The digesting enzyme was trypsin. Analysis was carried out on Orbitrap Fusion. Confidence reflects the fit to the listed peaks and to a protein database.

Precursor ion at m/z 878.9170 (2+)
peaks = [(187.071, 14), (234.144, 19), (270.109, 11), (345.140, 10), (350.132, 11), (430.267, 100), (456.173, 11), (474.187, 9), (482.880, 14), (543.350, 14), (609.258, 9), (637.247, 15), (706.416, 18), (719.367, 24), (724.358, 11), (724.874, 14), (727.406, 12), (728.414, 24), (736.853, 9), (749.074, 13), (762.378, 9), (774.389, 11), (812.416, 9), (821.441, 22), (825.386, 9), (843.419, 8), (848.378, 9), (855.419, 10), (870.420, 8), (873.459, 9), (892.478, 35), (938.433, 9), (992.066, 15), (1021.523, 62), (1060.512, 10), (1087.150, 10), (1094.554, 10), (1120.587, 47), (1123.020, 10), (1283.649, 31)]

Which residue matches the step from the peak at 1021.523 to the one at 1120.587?
The difference is 99.064, which corresponds to valine (V), residue mass 99.068.

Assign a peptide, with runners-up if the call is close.
1. ASEGEYVEADYLPVSK, 99%

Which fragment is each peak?
187.071 internal EG, 234.144 y2, 270.109 b3-H2O, 345.140 b4, 350.132 internal GEY, 430.267 y4, 456.173 b5-H2O, 474.187 b5, 543.350 y5, 637.247 b6, 706.416 y6, 821.441 y7, 892.478 y8, 1021.523 y9, 1120.587 y10, 1283.649 y11